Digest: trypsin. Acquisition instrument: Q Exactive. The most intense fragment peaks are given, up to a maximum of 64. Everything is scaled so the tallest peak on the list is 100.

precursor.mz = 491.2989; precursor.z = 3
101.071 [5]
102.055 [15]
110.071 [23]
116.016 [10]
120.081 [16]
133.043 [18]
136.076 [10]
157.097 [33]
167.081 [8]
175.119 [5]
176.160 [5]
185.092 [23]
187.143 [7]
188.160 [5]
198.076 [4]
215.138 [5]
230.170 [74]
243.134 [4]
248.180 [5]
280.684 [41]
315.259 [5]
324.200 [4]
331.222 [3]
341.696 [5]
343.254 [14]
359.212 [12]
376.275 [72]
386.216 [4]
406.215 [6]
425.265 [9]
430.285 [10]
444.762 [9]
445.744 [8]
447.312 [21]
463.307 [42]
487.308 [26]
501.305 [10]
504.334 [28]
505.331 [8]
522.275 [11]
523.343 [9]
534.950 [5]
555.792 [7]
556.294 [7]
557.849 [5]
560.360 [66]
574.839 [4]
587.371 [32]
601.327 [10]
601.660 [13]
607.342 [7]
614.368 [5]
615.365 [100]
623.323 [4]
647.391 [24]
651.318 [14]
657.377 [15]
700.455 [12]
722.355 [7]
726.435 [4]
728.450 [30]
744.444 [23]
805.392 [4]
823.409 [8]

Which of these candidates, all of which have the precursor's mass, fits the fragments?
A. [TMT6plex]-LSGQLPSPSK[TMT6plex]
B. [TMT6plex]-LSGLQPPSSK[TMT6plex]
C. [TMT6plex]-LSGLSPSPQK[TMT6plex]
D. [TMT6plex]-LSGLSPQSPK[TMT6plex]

Candidate A.

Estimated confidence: 99%
Fragment assignments: 101.071 (imm(Q)) | 157.097 (internal PS-28) | 167.081 (internal PS-18) | 185.092 (internal PS) | 230.170 (intact tag) | 280.684 (y3(2+)) | 315.259 (a1) | 324.200 (y4(2+)) | 343.254 (b1) | 376.275 (y1) | 430.285 (b2) | 463.307 (y2) | 487.308 (b3) | 560.360 (y3) | 587.371 (a4) | 615.365 (b4) | 647.391 (y4) | 700.455 (a5) | 726.435 (y5-18) | 728.450 (b5) | 744.444 (y5)